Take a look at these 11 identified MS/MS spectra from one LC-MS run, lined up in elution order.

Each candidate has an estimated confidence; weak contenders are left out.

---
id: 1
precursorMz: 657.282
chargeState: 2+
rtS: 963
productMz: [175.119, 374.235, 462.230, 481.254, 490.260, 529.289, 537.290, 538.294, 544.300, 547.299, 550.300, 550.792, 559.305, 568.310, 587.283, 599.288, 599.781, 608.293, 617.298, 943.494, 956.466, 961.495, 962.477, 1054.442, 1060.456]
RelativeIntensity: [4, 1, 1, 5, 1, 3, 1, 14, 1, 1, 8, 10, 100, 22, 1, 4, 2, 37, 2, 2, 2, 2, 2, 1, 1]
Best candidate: [TMTpro]-S[Phospho]GS[Phospho]RGTER
How sure: fairly confident, 85%
Other candidates: none
Peaks accounted for: 608.293 precursor-H3PO4++, 175.119 y1, 462.230 y4

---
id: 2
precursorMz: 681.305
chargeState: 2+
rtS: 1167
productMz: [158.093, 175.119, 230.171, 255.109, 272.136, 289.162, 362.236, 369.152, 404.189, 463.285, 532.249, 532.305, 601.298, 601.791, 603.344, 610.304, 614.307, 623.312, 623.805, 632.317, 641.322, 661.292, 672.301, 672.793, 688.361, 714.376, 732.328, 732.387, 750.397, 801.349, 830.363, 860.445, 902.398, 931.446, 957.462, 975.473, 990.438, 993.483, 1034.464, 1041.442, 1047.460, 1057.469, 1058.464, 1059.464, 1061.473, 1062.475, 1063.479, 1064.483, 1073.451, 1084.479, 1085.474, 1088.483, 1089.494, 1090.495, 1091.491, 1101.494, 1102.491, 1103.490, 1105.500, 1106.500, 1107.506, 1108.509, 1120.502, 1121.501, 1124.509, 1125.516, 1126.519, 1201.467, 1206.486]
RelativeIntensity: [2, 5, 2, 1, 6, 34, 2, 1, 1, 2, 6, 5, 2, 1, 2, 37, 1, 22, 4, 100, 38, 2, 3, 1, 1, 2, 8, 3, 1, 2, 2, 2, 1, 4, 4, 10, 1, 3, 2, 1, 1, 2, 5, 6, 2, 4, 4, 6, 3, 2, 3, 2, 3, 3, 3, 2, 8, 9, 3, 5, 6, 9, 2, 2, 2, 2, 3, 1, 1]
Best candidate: [TMTpro]-GTS[Phospho]AEQDNR
How sure: confident, 99%
Other candidates: none
Peaks accounted for: 632.317 precursor-H3PO4++, 289.162 y2, 975.473 b7-H3PO4, 732.328 y6, 272.136 y2-NH3, 532.249 y4, 175.119 y1, 532.305 b3-H3PO4, 732.387 b5-H3PO4, 1073.451 b7, 672.301 precursor-H2O++, 362.236 b1, 603.344 b4-H3PO4, 158.093 y1-NH3, 661.292 y5, 860.445 b6-H3PO4, 463.285 b2, 801.349 y7-H3PO4, 830.363 b5, 404.189 y3, 672.793 precursor-NH3++, 902.398 y8-H3PO4

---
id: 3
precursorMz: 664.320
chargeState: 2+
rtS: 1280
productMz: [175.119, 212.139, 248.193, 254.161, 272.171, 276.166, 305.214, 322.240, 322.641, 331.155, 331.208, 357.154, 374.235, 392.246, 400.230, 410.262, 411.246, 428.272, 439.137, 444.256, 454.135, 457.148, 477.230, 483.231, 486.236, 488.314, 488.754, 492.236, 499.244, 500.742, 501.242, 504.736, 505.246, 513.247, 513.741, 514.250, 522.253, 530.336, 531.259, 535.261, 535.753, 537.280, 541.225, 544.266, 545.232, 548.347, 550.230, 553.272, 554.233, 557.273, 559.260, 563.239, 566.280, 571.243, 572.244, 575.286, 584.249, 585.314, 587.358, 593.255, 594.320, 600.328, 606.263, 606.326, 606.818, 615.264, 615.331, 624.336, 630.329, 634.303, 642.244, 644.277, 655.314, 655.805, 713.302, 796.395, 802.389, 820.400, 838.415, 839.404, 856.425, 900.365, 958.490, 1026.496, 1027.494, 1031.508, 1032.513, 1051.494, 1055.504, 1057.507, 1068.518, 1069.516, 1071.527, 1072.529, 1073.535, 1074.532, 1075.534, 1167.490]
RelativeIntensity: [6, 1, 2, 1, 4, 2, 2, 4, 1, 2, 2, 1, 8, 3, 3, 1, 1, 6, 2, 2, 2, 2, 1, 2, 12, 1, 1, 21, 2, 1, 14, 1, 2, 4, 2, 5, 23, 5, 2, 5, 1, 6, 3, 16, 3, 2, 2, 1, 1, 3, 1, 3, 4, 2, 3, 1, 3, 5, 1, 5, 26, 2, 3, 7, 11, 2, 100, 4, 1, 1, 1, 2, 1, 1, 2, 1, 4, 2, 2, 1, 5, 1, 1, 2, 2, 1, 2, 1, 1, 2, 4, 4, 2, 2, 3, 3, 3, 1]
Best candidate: [TMTpro]-S[Phospho]PESDRPR
How sure: confident, 98%
Other candidates: none
Peaks accounted for: 615.331 precursor-H3PO4++, 175.119 y1, 428.272 y3, 856.425 y7, 272.171 y2, 802.389 b5-H3PO4, 600.328 b3-H3PO4, 305.214 tag ion, 838.415 y7-H2O, 410.262 y3-H2O, 655.805 precursor-NH3++, 839.404 y7-NH3, 254.161 y2-H2O, 630.329 y5, 958.490 b6-H3PO4, 411.246 y3-NH3, 900.365 b5, 655.314 precursor-H2O++

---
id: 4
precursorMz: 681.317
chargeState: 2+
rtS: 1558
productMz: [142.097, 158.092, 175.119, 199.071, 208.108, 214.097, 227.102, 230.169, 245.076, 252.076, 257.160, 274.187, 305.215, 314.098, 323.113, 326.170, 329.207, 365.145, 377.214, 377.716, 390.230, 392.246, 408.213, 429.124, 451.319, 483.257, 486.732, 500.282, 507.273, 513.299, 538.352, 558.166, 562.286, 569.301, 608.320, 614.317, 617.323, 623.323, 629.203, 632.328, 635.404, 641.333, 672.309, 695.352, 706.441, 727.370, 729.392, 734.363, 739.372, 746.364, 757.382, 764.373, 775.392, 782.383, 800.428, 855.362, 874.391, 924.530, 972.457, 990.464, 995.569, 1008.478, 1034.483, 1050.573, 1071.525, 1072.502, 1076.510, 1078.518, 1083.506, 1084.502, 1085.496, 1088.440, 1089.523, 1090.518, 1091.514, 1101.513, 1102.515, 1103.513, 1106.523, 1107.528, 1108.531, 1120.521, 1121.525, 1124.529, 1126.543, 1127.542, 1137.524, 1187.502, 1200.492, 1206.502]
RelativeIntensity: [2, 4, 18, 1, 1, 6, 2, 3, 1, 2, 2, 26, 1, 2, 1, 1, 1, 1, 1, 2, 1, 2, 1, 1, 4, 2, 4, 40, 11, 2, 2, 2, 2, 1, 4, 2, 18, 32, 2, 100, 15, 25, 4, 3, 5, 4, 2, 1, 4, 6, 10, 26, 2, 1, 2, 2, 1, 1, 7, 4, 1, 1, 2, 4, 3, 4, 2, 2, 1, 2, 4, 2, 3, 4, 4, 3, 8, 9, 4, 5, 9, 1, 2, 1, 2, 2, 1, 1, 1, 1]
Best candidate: [TMTpro]-SDTSS[Phospho]PEVR
How sure: confident, 99%
Other candidates: none
Peaks accounted for: 632.328 precursor-H3PO4++, 500.282 y4, 764.373 b5-H3PO4, 274.187 y2, 175.119 y1, 507.273 b2, 757.382 y7-H3PO4, 672.309 precursor-H2O++, 990.464 b7-H3PO4, 158.092 y1-NH3, 608.320 b3, 695.352 b4, 392.246 b1, 1088.440 b7, 855.362 y7, 257.160 y2-NH3, 483.257 y4-NH3, 227.102 internal-PE, 326.170 internal-PEV, 569.301 y5-H3PO4, 1187.502 b8, 305.215 tag ion

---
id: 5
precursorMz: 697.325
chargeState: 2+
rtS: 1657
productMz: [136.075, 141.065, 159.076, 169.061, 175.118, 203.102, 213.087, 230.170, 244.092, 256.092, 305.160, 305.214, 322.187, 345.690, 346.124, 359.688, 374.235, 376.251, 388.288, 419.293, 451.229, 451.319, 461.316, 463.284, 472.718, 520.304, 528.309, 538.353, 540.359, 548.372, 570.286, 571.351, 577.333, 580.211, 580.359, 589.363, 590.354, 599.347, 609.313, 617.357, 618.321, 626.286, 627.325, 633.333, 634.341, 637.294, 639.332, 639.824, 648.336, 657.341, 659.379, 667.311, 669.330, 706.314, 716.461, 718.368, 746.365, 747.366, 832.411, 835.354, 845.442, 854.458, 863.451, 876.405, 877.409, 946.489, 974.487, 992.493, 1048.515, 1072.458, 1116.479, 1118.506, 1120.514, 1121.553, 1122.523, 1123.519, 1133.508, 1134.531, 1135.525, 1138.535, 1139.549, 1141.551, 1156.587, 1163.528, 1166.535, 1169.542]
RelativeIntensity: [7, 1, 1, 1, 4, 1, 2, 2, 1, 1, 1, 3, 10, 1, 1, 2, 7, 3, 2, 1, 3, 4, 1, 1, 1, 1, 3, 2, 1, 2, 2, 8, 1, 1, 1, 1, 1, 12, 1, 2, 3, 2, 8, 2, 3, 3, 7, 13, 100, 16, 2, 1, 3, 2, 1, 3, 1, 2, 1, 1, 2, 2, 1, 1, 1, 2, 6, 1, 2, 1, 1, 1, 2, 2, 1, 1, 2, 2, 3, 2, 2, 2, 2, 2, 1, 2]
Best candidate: [TMTpro]-RES[Phospho]GEEFR
How sure: confident, 99%
Other candidates: none
Peaks accounted for: 648.336 precursor-H3PO4++, 322.187 y2, 974.487 b6-H3PO4, 175.118 y1, 637.294 y5, 305.214 tag ion, 451.229 y3, 659.379 b3-H3PO4, 706.314 y6-H3PO4, 1121.553 b7-H3PO4, 845.442 b5-H3PO4, 835.354 y7-H3PO4, 461.316 b1, 590.354 b2, 305.160 y2-NH3, 1072.458 b6

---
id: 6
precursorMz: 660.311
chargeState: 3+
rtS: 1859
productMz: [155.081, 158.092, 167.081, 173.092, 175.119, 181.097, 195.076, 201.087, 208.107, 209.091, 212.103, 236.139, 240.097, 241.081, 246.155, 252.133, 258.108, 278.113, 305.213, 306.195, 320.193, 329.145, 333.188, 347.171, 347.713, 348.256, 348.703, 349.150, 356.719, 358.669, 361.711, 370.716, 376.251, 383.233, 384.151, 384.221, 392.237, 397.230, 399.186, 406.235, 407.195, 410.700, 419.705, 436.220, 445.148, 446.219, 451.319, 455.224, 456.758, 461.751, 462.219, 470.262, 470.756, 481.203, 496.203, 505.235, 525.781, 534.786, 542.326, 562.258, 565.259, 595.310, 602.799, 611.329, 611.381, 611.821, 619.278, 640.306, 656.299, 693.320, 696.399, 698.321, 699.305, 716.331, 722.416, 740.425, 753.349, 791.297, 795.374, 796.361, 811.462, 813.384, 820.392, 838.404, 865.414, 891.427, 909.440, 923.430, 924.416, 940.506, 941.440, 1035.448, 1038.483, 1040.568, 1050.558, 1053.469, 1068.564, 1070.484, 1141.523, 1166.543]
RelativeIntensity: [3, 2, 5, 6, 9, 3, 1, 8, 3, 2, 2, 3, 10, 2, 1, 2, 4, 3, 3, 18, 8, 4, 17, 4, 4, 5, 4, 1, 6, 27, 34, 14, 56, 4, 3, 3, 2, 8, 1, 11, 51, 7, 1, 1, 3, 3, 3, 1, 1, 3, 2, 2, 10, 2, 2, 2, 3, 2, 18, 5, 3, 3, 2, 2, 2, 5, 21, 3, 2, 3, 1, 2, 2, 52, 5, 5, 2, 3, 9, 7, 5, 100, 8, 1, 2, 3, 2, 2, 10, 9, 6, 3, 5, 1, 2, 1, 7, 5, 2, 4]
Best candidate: [TMTpro]-APS[Phospho]PTAEQPPGGGDSAR
How sure: confident, 99%
Other candidates: none
Peaks accounted for: 813.384 y9, 376.251 b1, 716.331 y8, 407.195 y9++, 358.669 y8++, 619.278 y7, 542.326 b3-H3PO4, 333.188 y3, 924.416 y10-NH3, 240.097 internal-EQ-H2O, 175.119 y1, 795.374 y9-H2O, 940.506 b7-H3PO4, 201.087 internal-AE, 820.392 b5-H2O, 1068.564 b8-H3PO4, 796.361 y9-NH3, 941.440 y10, 173.092 internal-TA, 1038.483 b7, 811.462 b6-H3PO4, 1070.484 y11, 348.256 a1, 740.425 b5-H3PO4, 562.258 y6, 1166.543 b8, 258.108 internal-EQ, 329.145 internal-AEQ, 305.213 tag ion, 384.151 internal-PGGGD, 891.427 b6-H2O, 640.306 b3, 155.081 internal-PG, 158.092 y1-NH3, 699.305 y8-NH3, 753.349 y16-H3PO4++, 481.203 internal-PPGGGD, 212.103 internal-PGG, 252.133 internal-PPG, 462.219 y10-H2O++, 1141.523 y12, 923.430 y10-H2O, 505.235 y5, 698.321 y8-H2O, 909.440 b6, 246.155 y2, 399.186 internal-PTAE, 838.404 b5

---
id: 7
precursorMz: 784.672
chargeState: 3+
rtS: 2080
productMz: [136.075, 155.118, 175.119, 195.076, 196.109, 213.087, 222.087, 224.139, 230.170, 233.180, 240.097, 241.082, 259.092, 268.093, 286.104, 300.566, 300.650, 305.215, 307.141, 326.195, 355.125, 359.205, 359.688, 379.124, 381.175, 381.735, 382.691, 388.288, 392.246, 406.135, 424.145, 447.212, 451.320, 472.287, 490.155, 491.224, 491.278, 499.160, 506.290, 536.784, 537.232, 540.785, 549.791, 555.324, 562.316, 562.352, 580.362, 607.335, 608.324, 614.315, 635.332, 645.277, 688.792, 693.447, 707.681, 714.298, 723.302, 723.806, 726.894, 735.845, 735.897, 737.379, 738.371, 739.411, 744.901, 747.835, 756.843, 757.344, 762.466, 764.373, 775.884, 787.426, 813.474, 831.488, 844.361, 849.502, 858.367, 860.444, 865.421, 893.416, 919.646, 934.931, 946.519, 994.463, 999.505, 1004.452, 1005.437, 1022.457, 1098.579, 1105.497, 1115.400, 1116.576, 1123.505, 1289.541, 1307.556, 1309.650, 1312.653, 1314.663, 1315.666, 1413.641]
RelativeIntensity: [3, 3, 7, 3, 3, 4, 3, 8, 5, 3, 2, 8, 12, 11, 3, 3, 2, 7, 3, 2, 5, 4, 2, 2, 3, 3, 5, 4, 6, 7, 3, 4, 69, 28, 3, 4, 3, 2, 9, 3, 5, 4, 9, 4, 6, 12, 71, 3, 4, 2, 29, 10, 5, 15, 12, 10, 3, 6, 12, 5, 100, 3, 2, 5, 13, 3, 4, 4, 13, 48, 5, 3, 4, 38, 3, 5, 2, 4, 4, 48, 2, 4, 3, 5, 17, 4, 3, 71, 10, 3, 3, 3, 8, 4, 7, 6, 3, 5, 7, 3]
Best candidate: [TMTpro]-SNEEEETS[Phospho]DSS[Phospho]LEK[TMTpro]
How sure: fairly confident, 95%
Other candidates: none
Peaks accounted for: 1022.457 b6, 580.362 y2, 451.320 y1, 764.373 b4, 893.416 b5, 635.332 b3, 693.447 y3, 762.466 y4-H3PO4, 562.352 y2-H2O, 259.092 internal-EE, 506.290 b2, 1123.505 b7, 241.082 internal-EE-H2O, 1307.556 b9-H3PO4, 305.215 tag ion, 392.246 b1, 849.502 y5-H3PO4, 994.463 a6, 865.421 a5, 1004.452 b6-H2O, 860.444 y4, 607.335 a3, 1005.437 b6-NH3, 381.735 y4-H3PO4++, 1105.497 b7-H2O

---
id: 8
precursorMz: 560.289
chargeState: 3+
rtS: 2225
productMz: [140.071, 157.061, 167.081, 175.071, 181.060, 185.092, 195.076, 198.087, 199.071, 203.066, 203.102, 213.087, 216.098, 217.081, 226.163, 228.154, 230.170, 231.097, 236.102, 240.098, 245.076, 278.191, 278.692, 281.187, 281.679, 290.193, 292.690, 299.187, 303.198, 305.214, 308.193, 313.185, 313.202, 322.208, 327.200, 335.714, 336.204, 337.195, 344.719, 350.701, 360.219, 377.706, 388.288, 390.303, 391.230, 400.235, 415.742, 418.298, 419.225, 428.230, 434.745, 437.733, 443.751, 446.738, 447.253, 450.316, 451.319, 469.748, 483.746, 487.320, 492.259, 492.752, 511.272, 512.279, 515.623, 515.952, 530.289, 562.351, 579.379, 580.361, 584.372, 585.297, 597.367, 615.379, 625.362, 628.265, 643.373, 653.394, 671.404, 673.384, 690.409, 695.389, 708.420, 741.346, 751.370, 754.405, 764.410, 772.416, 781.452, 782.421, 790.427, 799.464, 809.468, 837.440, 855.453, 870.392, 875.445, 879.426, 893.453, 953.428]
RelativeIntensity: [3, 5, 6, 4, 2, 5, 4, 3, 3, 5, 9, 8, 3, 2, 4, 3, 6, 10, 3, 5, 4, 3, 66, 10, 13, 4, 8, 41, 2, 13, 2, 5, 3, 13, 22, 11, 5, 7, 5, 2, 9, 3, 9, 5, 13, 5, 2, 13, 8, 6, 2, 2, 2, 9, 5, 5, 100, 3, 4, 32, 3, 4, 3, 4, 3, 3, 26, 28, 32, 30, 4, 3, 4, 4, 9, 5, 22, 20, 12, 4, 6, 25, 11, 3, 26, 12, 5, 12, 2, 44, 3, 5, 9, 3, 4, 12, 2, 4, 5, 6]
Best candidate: [TMTpro]-IS[Phospho]PSQSDEK[TMTpro]
How sure: confident, 99%
Other candidates: none
Peaks accounted for: 451.319 y1, 782.421 y4, 487.320 b2-H3PO4, 580.361 y2, 562.351 y2-H2O, 751.370 b4-H2O, 695.389 y3, 418.298 b1, 281.679 y2-H2O++, 305.214 tag ion, 671.404 b4-H3PO4, 446.738 y5-H2O++, 799.464 b5-H3PO4, 764.410 y4-H2O, 390.303 a1, 893.453 y5-NH3, 584.372 b3-H3PO4, 226.163 y1++, 879.426 b5-H2O, 585.297 b2

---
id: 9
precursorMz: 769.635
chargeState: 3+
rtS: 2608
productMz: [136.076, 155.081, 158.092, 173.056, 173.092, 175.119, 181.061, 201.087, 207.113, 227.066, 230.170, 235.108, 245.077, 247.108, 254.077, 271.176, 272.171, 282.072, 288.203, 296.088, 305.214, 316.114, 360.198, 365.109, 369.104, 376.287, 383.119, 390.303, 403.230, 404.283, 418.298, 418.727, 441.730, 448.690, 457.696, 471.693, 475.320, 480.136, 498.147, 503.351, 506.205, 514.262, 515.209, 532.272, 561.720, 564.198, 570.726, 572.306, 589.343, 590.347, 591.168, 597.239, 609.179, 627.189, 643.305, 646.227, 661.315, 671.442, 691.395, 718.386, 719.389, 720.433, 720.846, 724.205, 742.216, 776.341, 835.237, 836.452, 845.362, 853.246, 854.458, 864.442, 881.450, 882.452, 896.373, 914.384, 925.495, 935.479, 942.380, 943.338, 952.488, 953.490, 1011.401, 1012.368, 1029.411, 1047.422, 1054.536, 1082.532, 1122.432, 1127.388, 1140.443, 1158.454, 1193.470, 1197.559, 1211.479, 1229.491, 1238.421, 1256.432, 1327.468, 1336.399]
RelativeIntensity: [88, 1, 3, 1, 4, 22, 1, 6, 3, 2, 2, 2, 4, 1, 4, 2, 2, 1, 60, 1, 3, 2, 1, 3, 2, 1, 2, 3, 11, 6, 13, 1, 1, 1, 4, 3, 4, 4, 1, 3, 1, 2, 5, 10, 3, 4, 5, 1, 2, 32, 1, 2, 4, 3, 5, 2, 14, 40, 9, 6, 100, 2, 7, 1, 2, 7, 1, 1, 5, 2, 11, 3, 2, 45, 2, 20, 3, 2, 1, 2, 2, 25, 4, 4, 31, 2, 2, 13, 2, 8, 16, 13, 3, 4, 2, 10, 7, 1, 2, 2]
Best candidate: [TMTpro]-IGDEYAEDS[Phospho]S[Phospho]DEEDIR
How sure: confident, 99%
Other candidates: none
Peaks accounted for: 719.389 b4, 136.076 immonium Y, 288.203 y2, 882.452 b5, 590.347 b3, 953.490 b6, 175.119 y1, 661.315 y5, 1082.532 b7, 418.298 b1, 854.458 a5, 403.230 y3, 532.272 y4, 691.395 a4, 1127.388 y9-H3PO4, 776.341 y6, 201.087 internal-AE, 845.362 y7-H3PO4, 643.305 y5-H2O, 564.198 y9-H3PO4++, 173.092 internal-AE-CO, 475.320 b2, 1012.368 y8-H3PO4, 245.077 internal-DE, 1197.559 b8, 207.113 internal-YA-CO, 305.214 tag ion, 864.442 b5-H2O, 390.303 a1, 925.495 a6, 158.092 y1-NH3, 227.066 internal-DE-H2O, 316.114 internal-AED, 1327.468 y11-H3PO4, 271.176 y2-NH3, 1336.399 y10-H2O, 235.108 internal-YA, 1054.536 a7, 514.262 y4-H2O, 935.479 b6-H2O, 943.338 y7, 1256.432 y10-H3PO4, 173.056 internal-GD

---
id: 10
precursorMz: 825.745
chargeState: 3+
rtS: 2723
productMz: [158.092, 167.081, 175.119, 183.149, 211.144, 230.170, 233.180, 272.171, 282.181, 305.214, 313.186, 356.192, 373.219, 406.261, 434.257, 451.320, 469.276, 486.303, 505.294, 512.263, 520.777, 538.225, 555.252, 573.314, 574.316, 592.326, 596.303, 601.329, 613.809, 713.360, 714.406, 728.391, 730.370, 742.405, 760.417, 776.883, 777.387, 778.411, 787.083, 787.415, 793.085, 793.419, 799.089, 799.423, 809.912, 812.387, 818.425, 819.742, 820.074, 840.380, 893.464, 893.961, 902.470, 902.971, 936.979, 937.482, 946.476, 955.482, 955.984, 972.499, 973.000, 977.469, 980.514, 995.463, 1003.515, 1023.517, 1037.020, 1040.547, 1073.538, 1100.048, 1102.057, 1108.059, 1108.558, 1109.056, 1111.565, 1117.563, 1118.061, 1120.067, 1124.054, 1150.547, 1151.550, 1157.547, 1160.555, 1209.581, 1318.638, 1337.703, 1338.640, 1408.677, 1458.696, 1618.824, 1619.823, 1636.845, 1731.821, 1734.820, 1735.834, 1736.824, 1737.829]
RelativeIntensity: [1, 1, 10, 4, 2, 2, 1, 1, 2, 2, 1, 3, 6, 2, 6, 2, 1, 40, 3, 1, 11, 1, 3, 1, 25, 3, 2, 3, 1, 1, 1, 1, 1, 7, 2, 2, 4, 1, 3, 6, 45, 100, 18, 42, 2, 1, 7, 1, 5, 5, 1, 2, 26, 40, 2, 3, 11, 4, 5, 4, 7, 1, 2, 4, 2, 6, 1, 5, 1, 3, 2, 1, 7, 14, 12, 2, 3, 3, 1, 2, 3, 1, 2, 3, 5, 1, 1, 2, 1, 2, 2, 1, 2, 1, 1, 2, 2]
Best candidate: [TMTpro]-EAS[Phospho]PAPLAQGEPGREDLPTR
How sure: confident, 99%
Other candidates: none
Peaks accounted for: 793.419 precursor-H3PO4+++ iso1, 793.085 precursor-H3PO4+++, 902.971 y17++ iso1, 486.303 y4, 902.470 y17++, 574.316 b3-H3PO4, 520.777 y9++, 946.476 b16-H3PO4++, 175.119 y1, 818.425 y15++, 973.000 y19-H3PO4++ iso1, 742.405 b5-H3PO4, 434.257 b1, 373.219 y3, 1023.517 y9-NH3, 820.074 precursor-NH3+++, 840.380 b5, 1040.547 y9, 972.499 y19-H3PO4++, 995.463 b16++, 183.149 internal-PL-CO, 937.482 y18-H3PO4++ iso1, 356.192 y3-NH3, 1209.581 y11-NH3, 505.294 b2, 601.329 y5, 555.252 internal-PGRED, 282.181 internal-APL, 809.912 y15-NH3++, 893.961 y17-NH3++, 936.979 y18-H3PO4++, 1619.823 y15-NH3 iso1, 305.214 tag ion, 596.303 internal-PLAQGE, 406.261 a1, 211.144 internal-PL, 1408.677 y13-NH3, 1618.824 y15-NH3, 730.370 y6, 512.263 y9-NH3++, 1337.703 b11-H3PO4, 158.092 y1-NH3, 713.360 y13++, 812.387 a5, 819.742 precursor-H2O+++, 613.809 y11++, 313.186 internal-LAQ, 469.276 y4-NH3, 893.464 y17-H2O++

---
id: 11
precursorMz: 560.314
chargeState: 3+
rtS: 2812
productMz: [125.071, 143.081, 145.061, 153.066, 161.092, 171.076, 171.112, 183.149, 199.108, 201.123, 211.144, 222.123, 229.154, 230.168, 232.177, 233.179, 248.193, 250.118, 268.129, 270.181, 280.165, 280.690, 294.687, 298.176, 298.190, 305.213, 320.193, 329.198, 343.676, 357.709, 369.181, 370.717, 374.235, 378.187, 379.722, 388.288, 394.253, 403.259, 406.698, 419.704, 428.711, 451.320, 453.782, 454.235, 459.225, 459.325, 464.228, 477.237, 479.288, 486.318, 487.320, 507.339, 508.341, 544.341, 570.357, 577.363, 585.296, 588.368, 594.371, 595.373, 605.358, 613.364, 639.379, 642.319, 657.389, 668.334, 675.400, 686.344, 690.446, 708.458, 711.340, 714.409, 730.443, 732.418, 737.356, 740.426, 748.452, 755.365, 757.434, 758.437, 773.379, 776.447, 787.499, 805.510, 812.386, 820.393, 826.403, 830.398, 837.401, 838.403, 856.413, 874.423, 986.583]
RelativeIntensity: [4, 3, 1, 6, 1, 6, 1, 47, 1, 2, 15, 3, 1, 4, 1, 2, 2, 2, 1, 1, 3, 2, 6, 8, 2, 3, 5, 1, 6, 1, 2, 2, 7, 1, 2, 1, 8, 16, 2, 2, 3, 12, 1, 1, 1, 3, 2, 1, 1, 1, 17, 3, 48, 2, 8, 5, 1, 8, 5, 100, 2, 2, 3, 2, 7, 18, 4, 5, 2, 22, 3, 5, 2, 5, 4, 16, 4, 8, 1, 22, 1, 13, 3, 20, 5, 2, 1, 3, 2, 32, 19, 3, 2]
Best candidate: [TMTpro]-S[Phospho]ITSTPLSGK[TMTpro]
How sure: confident, 99%
Other candidates: none
Peaks accounted for: 595.373 y3, 508.341 y2, 183.149 internal-PL-CO, 708.458 y4, 805.510 y5, 856.413 b5-H2O, 668.334 b3-H2O, 487.320 b2-H3PO4, 403.259 y5++, 211.144 internal-PL, 776.447 b5-H3PO4, 451.320 y1, 298.176 internal-PLS, 394.253 y5-H2O++, 588.368 b3-H3PO4, 755.365 b4-H2O, 686.344 b3, 577.363 y3-H2O, 675.400 b4-H3PO4, 305.213 tag ion, 874.423 b5, 280.165 internal-PLS-H2O, 787.499 y5-H2O, 690.446 y4-H2O, 201.123 internal-LS, 986.583 b7-H3PO4, 298.190 y3++, 171.112 internal-TP-CO, 199.108 internal-TP, 145.061 internal-SG, 585.296 b2, 453.782 y6++, 773.379 b4

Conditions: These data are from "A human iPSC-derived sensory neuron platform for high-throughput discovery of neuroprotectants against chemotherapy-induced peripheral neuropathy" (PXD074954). The sample comes from Homo sapiens. Recorded for this sample: run type: fraction series; extract: Fe-NTA phosphopeptide enrichment; fraction: 17. The protease used was trypsin. MS/MS on Orbitrap Ascend, fragmentation by HCD.